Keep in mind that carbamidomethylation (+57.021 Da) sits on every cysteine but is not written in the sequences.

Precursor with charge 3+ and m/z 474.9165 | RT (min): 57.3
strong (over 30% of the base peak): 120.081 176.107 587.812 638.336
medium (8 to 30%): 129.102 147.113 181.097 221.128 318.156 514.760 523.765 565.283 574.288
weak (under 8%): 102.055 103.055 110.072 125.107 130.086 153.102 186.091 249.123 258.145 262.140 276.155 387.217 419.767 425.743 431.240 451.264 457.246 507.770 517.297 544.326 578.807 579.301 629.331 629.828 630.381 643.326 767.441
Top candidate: FTGSEIRVRDDK
Reliability: very likely
Calculated monoisotopic mass: 1421.7263 Da; Precursor mass error: +1.0 ppm; Intensity explained: 58%; Protein: Mitochondrial-processing peptidase subunit beta (PMPCB, O75439); Position in protein: 279-290; Protein's organism: Homo sapiens; Observed mass: 1421.728 Da
Assignments:
* 147.113 = y1 +K
* 262.140 = y2 +D
* 451.264 = y7++
* 587.812 = y10++ +GSE
* 638.336 = y11++ +T
* 249.123 = b2 +FT
* 129.102 = y1-H2O
* 130.086 = y1-NH3
* 578.807 = y10-H2O++
* 579.301 = y10-NH3++
* 629.331 = y11-H2O++
* 629.828 = y11-NH3++
* 221.128 = a2
* 102.055 = immonium E
* 120.081 = immonium F

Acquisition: Source species: Homo sapiens. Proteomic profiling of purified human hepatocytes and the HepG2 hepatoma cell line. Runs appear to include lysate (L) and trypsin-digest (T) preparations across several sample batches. Peptides were produced with trypsin as the protease. Fragmentation mode: HCD.